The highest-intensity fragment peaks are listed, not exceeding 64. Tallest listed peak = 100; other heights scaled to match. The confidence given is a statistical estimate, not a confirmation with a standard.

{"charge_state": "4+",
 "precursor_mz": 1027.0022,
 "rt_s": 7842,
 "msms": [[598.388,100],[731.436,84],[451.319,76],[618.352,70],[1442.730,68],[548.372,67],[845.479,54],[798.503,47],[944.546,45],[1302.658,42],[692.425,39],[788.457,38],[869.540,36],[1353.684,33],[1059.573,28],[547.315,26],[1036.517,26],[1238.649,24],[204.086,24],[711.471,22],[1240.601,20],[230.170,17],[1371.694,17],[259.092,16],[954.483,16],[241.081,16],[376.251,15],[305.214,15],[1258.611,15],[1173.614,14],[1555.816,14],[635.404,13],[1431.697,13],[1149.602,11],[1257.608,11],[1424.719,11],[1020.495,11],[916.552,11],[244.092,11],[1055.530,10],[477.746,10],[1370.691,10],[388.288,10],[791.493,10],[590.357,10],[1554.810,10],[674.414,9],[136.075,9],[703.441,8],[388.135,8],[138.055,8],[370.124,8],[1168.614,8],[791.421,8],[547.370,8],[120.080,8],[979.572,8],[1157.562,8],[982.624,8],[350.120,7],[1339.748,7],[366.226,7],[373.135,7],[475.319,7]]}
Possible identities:
#1 (tmtpro)-AGNALGGVDNEEEEELGDEAMM(ox)ALDQNLASLFK(tmtpro): low
#2 (tmtpro)-AGNALGGVDNEEEEELGDEAM(ox)MALDQNLASLFK(tmtpro): low
The peaks do not settle the modification site.
Protein: Myb-binding protein 1A (Mybbp1a, Q7TPV4) | Location: 765-797
Ions assigned, taking the likeliest candidate:
598.388: y2
731.436: b5
451.319: y1
618.352: b4
845.479: b7
798.503: y4
944.546: b8
1302.658: b11
788.457: b6
869.540: y5
1059.573: b9
547.315: b3
711.471: y3
259.092: int(EE)
241.081: int(EE-18)
376.251: b1
305.214: tag ion
1173.614: b10
1431.697: b12
916.552: a8
244.092: int(NE)
590.357: a4
703.441: a5
388.135: int(EEE)
370.124: int(EEE-18)
120.080: immonium F
982.624: y6
350.120: int(AMM(ox))
1339.748: y9
373.135: int(NEE)

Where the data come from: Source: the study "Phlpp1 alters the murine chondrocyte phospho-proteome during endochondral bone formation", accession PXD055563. Species of origin: Mus musculus. Conditions of this sample: material: chondrocytes; extract: total protein (unenriched); fraction: 10. The proteins were cleaved with trypsin. Tandem mass spectra were obtained on Orbitrap Fusion Lumos.